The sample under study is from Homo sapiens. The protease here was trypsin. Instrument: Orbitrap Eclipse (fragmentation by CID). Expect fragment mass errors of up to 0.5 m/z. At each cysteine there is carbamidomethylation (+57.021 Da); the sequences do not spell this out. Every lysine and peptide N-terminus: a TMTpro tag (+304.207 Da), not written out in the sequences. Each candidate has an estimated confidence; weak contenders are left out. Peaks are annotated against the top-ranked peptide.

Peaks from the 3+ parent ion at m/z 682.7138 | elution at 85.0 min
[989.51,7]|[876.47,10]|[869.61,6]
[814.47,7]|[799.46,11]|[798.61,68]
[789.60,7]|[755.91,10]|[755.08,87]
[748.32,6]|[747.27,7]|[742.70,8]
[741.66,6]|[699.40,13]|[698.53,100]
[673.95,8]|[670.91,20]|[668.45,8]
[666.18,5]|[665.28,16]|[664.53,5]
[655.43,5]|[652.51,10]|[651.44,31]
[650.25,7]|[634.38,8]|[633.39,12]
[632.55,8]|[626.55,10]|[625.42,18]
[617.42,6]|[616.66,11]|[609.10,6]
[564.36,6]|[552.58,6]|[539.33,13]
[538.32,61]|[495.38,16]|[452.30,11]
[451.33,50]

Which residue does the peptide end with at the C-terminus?
K, lysine.

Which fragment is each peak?
451.33: y1 +K
538.32: y2 +S
651.44: y3 +L
814.47: y4 +Y
876.47: b5
989.51: b6 +I
495.38: b6²⁺
616.66: b8²⁺ +DQ
698.53: b9²⁺ +Y
755.08: b10²⁺ +L
798.61: b11²⁺ +S
633.39: y3-H2O
789.60: b11-H2O²⁺
452.30: y1 13C
539.33: y2 13C
652.51: y3 13C

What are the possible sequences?
#1 VVEDEIDQYLSK - 0.99

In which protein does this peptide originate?
Nuclear protein localization protein 4 homolog (NPLOC4, Q8TAT6), residues 105 to 116.

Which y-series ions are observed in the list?
y1, y2, y3 and y4.

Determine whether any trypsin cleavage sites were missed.
Count: 0.

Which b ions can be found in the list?
b5, b6, b8, b9, b10 and b11.